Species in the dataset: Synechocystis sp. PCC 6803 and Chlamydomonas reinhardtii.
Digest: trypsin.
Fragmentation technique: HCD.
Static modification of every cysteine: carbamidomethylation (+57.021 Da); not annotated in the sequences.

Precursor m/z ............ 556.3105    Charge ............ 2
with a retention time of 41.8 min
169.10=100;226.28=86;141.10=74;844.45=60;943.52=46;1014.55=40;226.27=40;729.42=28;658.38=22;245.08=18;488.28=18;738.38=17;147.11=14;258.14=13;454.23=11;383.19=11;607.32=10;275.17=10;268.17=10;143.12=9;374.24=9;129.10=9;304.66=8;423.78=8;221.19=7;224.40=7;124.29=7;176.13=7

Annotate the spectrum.
147.11 -> y1, 275.17 -> y2, 374.24 -> y3, 488.28 -> y4, 658.38 -> y6, 729.42 -> y7, 844.45 -> y8, 943.52 -> y9, 1014.55 -> y10, 169.10 -> b2, 268.17 -> b3, 383.19 -> b4, 454.23 -> b5, 738.38 -> b8, 129.10 -> y1-H2O, 258.14 -> y2-NH3, 141.10 -> a2

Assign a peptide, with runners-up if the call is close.
PAVDAGINVQK - near certain

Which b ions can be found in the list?
b2, b3, b4, b5 and b8.

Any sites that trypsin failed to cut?
None present.

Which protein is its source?
formate C-acetyltransferase (pfl, Q1RS83, Chlamydomonas reinhardtii), residues 118 to 128; number of other genes with the same peptide: 1.

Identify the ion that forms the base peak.
m/z 169.10 corresponds to b2, i.e. the first 2 residues (PA), charge 1+.